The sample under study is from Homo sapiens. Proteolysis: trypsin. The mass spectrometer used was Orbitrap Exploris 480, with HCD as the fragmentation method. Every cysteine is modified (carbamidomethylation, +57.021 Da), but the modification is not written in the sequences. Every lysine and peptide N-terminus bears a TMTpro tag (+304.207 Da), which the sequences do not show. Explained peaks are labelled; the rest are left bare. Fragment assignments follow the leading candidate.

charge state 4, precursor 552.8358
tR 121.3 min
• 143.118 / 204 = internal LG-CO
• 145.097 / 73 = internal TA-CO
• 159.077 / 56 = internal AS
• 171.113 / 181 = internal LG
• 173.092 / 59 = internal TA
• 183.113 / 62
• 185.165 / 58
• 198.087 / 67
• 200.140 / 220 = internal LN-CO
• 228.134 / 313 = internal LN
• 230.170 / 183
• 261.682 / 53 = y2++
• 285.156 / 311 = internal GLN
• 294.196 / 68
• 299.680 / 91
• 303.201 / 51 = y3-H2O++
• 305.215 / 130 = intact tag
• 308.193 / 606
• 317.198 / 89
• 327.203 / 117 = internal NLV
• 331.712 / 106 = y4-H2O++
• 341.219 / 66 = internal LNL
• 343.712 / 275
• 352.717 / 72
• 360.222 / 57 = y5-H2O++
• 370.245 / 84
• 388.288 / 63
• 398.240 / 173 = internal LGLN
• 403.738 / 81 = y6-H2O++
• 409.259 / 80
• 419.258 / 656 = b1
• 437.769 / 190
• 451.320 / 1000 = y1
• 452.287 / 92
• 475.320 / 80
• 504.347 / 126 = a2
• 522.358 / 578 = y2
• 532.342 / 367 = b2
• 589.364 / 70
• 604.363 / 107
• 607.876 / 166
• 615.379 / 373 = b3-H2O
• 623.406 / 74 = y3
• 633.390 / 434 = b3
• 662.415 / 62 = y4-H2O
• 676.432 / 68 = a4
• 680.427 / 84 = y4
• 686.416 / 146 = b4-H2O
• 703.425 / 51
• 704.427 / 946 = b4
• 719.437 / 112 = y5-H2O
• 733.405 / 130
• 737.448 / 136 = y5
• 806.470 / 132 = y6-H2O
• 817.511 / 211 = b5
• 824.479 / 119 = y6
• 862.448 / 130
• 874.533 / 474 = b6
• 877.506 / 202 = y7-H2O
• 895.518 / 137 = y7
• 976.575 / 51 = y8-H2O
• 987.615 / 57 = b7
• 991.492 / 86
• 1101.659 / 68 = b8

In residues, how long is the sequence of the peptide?
It contains 17 residues.

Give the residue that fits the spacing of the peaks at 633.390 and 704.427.
The gap comes to 71.037. The residue that fits is alanine (A), residue mass 71.037.

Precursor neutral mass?
The neutral mass is 2207.314 Da, from (m/z − 1.00728) × 4.

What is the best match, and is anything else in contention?
- NLTALGLNLVASGGTAK (99%)

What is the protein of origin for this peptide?
Bifunctional purine biosynthesis protein ATIC (ATIC, P31939), residues 23 to 39.

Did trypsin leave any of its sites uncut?
Missed cleavages: none.